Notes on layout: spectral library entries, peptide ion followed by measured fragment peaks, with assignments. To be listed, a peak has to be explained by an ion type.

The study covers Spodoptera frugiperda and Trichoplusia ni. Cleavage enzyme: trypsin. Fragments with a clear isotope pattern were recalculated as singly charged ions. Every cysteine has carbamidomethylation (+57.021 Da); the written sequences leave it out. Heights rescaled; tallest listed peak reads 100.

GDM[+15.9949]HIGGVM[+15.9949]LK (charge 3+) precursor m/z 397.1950
<peaks>
	110.072 / 61 Imm-H
	129.102 / 100 y1-18
	130.087 / 13 y1-17
	145.061 / 8 a2
	147.113 / 22 y1
	173.056 / 6 b2
	214.119 / 3 internal GGV
	260.197 / 14 y2
	302.084 / 5 b3-18
	343.234 / 9 y3-64
	361.154 / 4 internal GGVM[+15.9949]
	400.129 / 4 internal DM[+15.9949]H
	407.232 / 18 y3
	499.323 / 5 y5-64
	556.346 / 21 y6-64
	563.328 / 4 y5
	620.346 / 17 y6
	669.429 / 9 y7-64
	733.428 / 5 y7
	806.484 / 4 y8-64
	870.487 / 8 y8
	953.520 / 3 y9-64
</peaks>
Match confidence: 99%